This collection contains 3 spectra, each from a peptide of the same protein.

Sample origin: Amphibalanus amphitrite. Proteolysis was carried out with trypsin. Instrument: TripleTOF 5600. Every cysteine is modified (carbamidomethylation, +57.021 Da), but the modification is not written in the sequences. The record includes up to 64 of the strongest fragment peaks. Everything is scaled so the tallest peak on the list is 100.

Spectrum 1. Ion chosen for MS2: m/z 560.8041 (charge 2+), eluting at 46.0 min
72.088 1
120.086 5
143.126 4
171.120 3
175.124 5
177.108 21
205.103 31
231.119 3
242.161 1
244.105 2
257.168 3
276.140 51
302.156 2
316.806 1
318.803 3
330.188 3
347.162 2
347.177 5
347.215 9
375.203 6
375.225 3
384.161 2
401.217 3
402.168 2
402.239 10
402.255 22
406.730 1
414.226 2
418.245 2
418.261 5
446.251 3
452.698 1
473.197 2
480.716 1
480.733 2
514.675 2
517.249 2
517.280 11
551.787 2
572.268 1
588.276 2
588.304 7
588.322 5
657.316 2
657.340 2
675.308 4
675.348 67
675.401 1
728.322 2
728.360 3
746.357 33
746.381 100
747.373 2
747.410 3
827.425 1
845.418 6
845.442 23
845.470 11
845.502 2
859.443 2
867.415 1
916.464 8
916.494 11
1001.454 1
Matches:
1. GFAVASADGAVR: 99%
Peak labels:
72.088 1 ?
120.086 5 ?
143.126 4 ?
171.120 3 ?
175.124 5 y(1)+
177.108 21 a(2)+
205.103 31 b(2)+
231.119 3 ?
242.161 1 ?
244.105 2 ?
257.168 3 y(2)-NH3+
276.140 51 b(3)+
302.156 2 ?
316.806 1 ?
318.803 3 ?
330.188 3 ?
347.162 2 ?
347.177 5 ?
347.215 9 a(4)+
375.203 6 b(4)+
375.225 3 ?
384.161 2 ?
401.217 3 ?
402.168 2 ?
402.239 10 y(4)+
402.255 22 ?
406.730 1 ?
414.226 2 y(9)-H2O++
418.245 2 a(5)+
418.261 5 ?
446.251 3 b(5)+
452.698 1 ?
473.197 2 ?
480.716 1 ?
480.733 2 ?
514.675 2 ?
517.249 2 ?
517.280 11 y(5)+
551.787 2 precursor-H2O++
572.268 1 ?
588.276 2 ?
588.304 7 y(6)+
588.322 5 ?
657.316 2 ?
657.340 2 y(7)-H2O+
675.308 4 ?
675.348 67 y(7)+
675.401 1 ?
728.322 2 ?
728.360 3 y(8)-H2O+
746.357 33 ?
746.381 100 y(8)+
747.373 2 y(8)+ 13C
747.410 3 ?
827.425 1 y(9)-H2O+
845.418 6 ?
845.442 23 y(9)+
845.470 11 ?
845.502 2 ?
859.443 2 ?
867.415 1 ?
916.464 8 ?
916.494 11 y(10)+
1001.454 1 ?

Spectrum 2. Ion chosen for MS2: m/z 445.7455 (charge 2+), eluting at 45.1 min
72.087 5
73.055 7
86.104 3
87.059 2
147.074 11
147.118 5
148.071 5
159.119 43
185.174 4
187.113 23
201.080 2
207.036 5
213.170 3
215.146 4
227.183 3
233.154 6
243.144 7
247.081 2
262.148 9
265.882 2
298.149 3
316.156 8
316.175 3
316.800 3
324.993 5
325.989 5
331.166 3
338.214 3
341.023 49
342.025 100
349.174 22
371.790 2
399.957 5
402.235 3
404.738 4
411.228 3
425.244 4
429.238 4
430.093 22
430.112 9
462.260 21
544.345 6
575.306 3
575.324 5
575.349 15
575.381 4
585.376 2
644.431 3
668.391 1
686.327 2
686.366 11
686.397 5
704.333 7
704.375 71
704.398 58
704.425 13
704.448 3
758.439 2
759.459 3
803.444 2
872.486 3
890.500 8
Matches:
1. SVELLSDK: 99%
Peak labels:
72.087 5 ?
73.055 7 ?
86.104 3 ?
87.059 2 ?
147.074 11 ?
147.118 5 y(1)+
148.071 5 ?
159.119 43 a(2)+
185.174 4 ?
187.113 23 b(2)+
201.080 2 ?
207.036 5 ?
213.170 3 ?
215.146 4 ?
227.183 3 ?
233.154 6 ?
243.144 7 ?
247.081 2 ?
262.148 9 y(2)+
265.882 2 ?
298.149 3 b(3)-H2O+
316.156 8 b(3)+
316.175 3 ?
316.800 3 ?
324.993 5 ?
325.989 5 ?
331.166 3 y(3)-H2O+
338.214 3 ?
341.023 49 ?
342.025 100 ?
349.174 22 y(3)+
371.790 2 ?
399.957 5 ?
402.235 3 y(7)++
404.738 4 ?
411.228 3 b(4)-H2O+
425.244 4 ?
429.238 4 b(4)+
430.093 22 ?
430.112 9 ?
462.260 21 y(4)+
544.345 6 ?
575.306 3 ?
575.324 5 ?
575.349 15 y(5)+
575.381 4 ?
585.376 2 ?
644.431 3 ?
668.391 1 ?
686.327 2 ?
686.366 11 y(6)-H2O+
686.397 5 ?
704.333 7 ?
704.375 71 y(6)+
704.398 58 ?
704.425 13 ?
704.448 3 ?
758.439 2 ?
759.459 3 ?
803.444 2 y(7)+
872.486 3 ?
890.500 8 precursor+

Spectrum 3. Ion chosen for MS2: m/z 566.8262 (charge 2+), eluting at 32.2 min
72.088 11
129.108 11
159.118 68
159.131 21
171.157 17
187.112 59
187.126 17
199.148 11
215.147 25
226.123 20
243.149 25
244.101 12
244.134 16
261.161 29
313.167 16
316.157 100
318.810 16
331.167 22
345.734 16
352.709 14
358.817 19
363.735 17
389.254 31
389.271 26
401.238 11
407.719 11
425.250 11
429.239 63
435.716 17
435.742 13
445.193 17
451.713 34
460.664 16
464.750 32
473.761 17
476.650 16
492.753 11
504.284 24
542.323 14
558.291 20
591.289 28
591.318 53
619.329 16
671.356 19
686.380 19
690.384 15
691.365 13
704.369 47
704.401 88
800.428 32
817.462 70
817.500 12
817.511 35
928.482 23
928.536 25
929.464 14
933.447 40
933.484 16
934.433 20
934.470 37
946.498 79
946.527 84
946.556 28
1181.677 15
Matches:
1. SVELLSDKNK: 99%
Peak labels:
72.088 11 ?
129.108 11 ?
159.118 68 a(2)+
159.131 21 ?
171.157 17 ?
187.112 59 b(2)+
187.126 17 ?
199.148 11 ?
215.147 25 ?
226.123 20 ?
243.149 25 y(2)-H2O+
244.101 12 ?
244.134 16 y(2)-NH3+
261.161 29 y(2)+
313.167 16 ?
316.157 100 b(3)+
318.810 16 ?
331.167 22 internal SDK
345.734 16 ?
352.709 14 y(6)++
358.817 19 ?
363.735 17 ?
389.254 31 y(3)+
389.271 26 ?
401.238 11 a(4)+
407.719 11 ?
425.250 11 ?
429.239 63 b(4)+
435.716 17 ?
435.742 13 ?
445.193 17 ?
451.713 34 ?
460.664 16 ?
464.750 32 ?
473.761 17 y(8)++
476.650 16 ?
492.753 11 ?
504.284 24 y(4)+
542.323 14 b(5)+
558.291 20 ?
591.289 28 ?
591.318 53 y(5)+
619.329 16 ?
671.356 19 ?
686.380 19 y(6)-H2O+
690.384 15 ?
691.365 13 ?
704.369 47 ?
704.401 88 y(6)+
800.428 32 ?
817.462 70 ?
817.500 12 y(7)+
817.511 35 ?
928.482 23 ?
928.536 25 y(8)-H2O+
929.464 14 ?
933.447 40 ?
933.484 16 ?
934.433 20 ?
934.470 37 ?
946.498 79 ?
946.527 84 y(8)+
946.556 28 ?
1181.677 15 ?

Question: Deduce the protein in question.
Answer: Alpha-2-macroglobulin-like protein 1 (A2ML1_2, A0A6A4WXX6).

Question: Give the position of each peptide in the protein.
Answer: SVELLSDK (25-32), SVELLSDKNK (25-34), GFAVASADGAVR (111-122).

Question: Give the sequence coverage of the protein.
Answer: They cover 3% of the protein, 22 of its 856 residues.